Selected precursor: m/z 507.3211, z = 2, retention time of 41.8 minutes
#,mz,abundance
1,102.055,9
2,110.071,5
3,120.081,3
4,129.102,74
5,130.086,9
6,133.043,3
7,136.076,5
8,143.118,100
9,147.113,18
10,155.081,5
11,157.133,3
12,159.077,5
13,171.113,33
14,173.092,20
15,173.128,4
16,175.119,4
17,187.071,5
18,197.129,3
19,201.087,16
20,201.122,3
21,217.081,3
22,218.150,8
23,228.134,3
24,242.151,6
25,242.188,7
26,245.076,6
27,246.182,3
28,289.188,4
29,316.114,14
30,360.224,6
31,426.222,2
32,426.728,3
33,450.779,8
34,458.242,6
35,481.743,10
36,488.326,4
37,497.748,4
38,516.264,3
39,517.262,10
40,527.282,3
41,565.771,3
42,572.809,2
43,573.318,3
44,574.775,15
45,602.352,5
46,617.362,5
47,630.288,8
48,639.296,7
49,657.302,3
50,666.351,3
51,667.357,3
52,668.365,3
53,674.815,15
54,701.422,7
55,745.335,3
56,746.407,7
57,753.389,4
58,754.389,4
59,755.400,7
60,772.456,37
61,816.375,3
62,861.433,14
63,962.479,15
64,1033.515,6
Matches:
1. LKAVINEVK (90%)
Mods: none | Chemical formula: C46H84N12O13 | Precursor mass error: -0.4 ppm | Intensity explained: 28% | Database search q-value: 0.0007 | Precursor neutral mass: 1012.628 Da | Order taken from the database: I5-E7
Peak assignments:
- 147.113: y1+
- 246.182: y2+
- 602.352: y5+
- 701.422: y6+
- 772.456: y7+
- 450.779: y8++
- 242.188: b2+
- 129.102: y1-H2O+
- 130.086: y1-NH3+
- 102.055: imm. E
Probably mixed in: GLAEDATDEEKAAAK (3+), giving b2+ 171.113, y2+ 218.150, b3+ 242.151, y3+ 289.188, y4+ 360.224, y6+ 617.362, y7+ 746.407, y8+ 861.433, y9+ 962.479, y10+ 1033.515

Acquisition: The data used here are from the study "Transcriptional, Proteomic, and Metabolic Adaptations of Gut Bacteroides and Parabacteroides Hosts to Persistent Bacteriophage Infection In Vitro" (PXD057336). The protease used was trypsin. Acquired on Orbitrap Exploris 480 with HCD.